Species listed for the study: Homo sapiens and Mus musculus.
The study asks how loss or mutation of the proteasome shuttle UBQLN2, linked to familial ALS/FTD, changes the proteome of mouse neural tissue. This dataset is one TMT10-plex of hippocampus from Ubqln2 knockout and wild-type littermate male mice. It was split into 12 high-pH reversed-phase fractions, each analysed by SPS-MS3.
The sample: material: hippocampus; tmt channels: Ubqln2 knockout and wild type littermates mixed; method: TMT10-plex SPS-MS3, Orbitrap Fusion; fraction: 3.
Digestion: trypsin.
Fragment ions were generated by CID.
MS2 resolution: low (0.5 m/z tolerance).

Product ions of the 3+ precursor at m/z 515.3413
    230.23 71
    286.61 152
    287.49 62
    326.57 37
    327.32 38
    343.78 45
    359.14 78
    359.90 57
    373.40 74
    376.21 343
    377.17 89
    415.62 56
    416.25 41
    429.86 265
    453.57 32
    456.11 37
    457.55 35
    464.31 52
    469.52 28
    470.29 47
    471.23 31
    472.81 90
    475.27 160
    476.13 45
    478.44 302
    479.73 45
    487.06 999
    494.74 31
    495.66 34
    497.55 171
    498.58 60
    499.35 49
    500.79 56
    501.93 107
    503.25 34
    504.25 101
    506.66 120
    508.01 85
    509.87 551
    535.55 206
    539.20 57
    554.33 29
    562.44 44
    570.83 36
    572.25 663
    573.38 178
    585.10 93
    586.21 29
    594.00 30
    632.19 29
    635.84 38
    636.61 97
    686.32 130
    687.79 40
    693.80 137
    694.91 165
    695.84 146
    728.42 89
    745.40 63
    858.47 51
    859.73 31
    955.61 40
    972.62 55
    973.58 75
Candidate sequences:
1) (+229.16)-RFLVLNPVK(+229.16) (near certain)
Modifications: a TMT 6/10/11-plex tag on the N-terminus and a TMT 6/10/11-plex tag on K9 | Elemental formula: C68[13C]8H128N16[15N]2O15 | Calculated mass: 1543.0016 Da | Precursor mass error: +0.3 ppm | Intensity explained: 53% | Bond coverage: 6 of 8 | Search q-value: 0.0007 | Protein: MAP/microtubule affinity-regulating kinase 3 (Mark3, Q03141) | Organism: Mus musculus
Peak labels: b(6)++ 487.06; y(3) 572.25; y(1) 376.21; b(5)++ 429.86; b(7)++ 535.55; y(3) 13C 573.38; y(2) 475.27; y(3)++ 286.61; y(4) 686.32; y(7)++ 506.66; b(8)++ 585.10; y(1) 13C 377.17; b(4)-NH3 728.42; b(4)++ 373.40; b(4) 745.40; b(6) 972.62; b(5) 858.47; y(4)++ 343.78; y(2) 13C 476.13; y(3)-H2O 554.33